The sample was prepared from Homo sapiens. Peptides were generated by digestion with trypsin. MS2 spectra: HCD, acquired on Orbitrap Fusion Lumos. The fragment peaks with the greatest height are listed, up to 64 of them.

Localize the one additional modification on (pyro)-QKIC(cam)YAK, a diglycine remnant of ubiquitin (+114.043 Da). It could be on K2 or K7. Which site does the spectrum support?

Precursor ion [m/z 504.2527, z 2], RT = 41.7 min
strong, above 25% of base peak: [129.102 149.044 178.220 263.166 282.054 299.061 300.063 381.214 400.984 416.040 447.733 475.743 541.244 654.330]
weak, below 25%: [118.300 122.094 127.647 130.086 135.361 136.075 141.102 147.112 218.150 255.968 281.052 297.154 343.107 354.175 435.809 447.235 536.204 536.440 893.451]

Site assignment: K2 ((pyro)-QK(gg)IC(cam)YAK). Checked against y3 at 381.214, y4 at 541.244 and y5 at 654.330: K2 fits, no fit for K7.

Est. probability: 99%
Identified fragments: y1-H2O at 129.102, y1-NH3 at 130.086, imm Y at 136.075, y1 at 147.112, y2 at 218.150, b2 at 354.175, y3 at 381.214, y4 at 541.244, y5 at 654.330